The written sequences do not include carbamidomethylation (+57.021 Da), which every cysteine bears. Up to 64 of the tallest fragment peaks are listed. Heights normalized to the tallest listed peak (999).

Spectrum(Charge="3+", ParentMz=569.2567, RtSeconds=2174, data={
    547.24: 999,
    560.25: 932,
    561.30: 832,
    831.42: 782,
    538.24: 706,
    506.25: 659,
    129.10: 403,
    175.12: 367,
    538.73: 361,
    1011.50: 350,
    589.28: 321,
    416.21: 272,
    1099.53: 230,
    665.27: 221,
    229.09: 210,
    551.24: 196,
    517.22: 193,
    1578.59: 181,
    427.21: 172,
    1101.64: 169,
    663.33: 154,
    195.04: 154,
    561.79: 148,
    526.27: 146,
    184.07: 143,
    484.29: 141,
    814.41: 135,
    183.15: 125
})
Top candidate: NNNWNTMPAHVHDR
P(correct): 99%
Alternatives: n/a
Mods: none; Elemental formula: C71H104N26O22S; Calculated mass: 1704.7539 Da; Share of listed intensity explained: 23%; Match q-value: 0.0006; From protein: 4-deoxy-L-threo-5-hexosulose-uronate ketol-isomerase (kduI, A0ABM5LXV4); Position in protein: 184-197; Observed mass: 1704.748 Da; Order not shown by the fragments: N3-W4, N5-M7, P8-A9, V11-D13
Interpreted peaks: y(7) at 831.42 | y(1) at 175.12 | y(10)^2+ at 589.28 | y(7)^2+ at 416.21 | b(2) at 229.09 | y(5) at 663.33 | y(4) at 526.27

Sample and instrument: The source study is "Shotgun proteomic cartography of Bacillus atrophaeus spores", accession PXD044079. Derived from Bacillus atrophaeus ATCC 9372. Recorded for this sample: strain: ATCC 9372; material: spores; extract: SDS-PAGE single band, trypsin digest. Proteins were digested with trypsin. MS used: Q Exactive HF.